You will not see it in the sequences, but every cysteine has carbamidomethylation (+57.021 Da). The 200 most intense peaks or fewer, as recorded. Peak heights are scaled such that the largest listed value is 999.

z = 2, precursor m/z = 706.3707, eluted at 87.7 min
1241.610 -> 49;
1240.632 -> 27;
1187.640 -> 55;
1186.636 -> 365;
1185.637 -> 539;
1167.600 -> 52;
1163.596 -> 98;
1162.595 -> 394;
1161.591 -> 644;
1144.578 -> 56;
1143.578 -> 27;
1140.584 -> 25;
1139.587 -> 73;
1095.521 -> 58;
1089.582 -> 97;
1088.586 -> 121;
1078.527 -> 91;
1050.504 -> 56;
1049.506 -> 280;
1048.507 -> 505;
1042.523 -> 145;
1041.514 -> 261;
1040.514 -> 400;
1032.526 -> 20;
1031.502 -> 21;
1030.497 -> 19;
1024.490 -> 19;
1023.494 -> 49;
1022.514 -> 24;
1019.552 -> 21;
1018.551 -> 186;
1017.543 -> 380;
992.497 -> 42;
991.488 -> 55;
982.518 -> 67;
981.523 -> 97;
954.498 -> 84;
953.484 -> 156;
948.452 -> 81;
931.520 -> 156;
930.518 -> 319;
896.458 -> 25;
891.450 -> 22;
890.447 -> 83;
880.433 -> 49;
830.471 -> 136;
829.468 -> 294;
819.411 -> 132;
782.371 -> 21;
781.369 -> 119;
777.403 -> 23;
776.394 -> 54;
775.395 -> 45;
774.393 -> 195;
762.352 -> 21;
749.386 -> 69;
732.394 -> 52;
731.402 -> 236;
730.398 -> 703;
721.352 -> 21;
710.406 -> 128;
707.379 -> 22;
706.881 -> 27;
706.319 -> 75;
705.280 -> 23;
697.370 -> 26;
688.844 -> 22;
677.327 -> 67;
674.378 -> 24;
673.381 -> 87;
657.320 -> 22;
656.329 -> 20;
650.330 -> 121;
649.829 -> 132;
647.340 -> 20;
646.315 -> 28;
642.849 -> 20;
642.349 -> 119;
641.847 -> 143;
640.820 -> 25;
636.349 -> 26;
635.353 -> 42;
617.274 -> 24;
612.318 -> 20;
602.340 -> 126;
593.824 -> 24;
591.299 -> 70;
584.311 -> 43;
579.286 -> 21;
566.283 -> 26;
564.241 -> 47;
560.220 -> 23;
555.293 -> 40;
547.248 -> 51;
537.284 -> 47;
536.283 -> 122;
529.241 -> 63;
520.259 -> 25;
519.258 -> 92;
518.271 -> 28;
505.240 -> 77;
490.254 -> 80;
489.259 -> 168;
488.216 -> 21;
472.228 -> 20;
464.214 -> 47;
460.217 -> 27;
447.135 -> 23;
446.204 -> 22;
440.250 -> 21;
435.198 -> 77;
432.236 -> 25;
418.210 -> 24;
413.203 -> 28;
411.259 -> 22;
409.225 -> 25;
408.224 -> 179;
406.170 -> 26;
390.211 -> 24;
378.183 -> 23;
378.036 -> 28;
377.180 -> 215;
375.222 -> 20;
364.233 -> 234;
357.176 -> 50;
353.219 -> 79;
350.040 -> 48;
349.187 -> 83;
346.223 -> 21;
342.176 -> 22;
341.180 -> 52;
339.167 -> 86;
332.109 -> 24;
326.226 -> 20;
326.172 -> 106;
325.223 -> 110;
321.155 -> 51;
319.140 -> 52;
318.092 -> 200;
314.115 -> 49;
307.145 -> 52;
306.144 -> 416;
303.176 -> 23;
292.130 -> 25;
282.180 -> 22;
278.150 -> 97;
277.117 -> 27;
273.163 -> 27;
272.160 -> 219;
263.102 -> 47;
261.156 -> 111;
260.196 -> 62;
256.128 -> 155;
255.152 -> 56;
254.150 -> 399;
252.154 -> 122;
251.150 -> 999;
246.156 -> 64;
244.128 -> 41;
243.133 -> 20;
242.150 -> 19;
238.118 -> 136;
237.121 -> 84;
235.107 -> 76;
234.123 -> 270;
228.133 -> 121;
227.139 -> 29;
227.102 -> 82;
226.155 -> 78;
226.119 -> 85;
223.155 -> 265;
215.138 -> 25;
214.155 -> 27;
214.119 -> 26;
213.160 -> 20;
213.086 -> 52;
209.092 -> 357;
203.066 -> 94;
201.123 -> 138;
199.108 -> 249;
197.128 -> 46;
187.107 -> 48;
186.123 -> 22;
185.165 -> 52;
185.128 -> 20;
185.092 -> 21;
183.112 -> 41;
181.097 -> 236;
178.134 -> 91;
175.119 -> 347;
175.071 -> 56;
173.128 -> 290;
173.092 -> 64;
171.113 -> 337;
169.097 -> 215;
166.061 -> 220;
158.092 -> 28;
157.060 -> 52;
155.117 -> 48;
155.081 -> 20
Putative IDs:
1. EPPASTVGALGWAR, probability 99%
Molecular formula: C63H98N18O19; Precursor mass error: +0.9 ppm; Intensity explained: 33%; Neutral mass: 1410.727 Da
Annotated peaks:
730.398 y7
1185.637 y12
306.144 b3-H2O
1017.543 y10
1186.636 y12 M+1
209.092 b2-H2O
175.119 y1
930.518 y9
829.468 y8
199.108 a2
731.402 y7 M+1
377.180 b4-H2O
1018.551 y10 M+1
489.259 y4
931.520 y9 M+1
256.128 int. PAS
641.847 y13^2+
830.471 y8 M+1
238.118 int. PAS-H2O
602.340 y5
536.283 y11-NH3^2+
228.133 int. VGA
1088.586 y11
642.349 y13^2+ M+1
1089.582 y11 M+1
673.381 y6
227.102 b2
246.156 y2
1187.640 y12 M+2
307.145 b3-H2O M+1
357.176 int. PAST
464.214 b5-H2O
584.311 y12-H2O^2+
158.092 y1-NH3
697.370 precursor-H2O^2+
432.236 y3
378.183 b4-H2O M+1
721.352 b8-H2O
1019.552 y10 M+2
472.228 y4-NH3
642.849 y13^2+ M+2
242.150 int. GAL
Likely co-fragmented peptide: VATVSGFNVQFNK (2+, m/z 705.87): b2 171.113, y2 261.156, b3 272.160, y3 408.224, y5 635.353, b8 776.394, y7 896.458, y8 953.484, y9 1040.514, y10 1139.587, y11 1240.632

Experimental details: The study covers Alteromonas macleodii and Ruegeria pomeroyi DSS-3. Sample details: strain: DSS-3; material: cells; medium: acetate. Protease for the digest: trypsin. The peptides were measured on Orbitrap Fusion.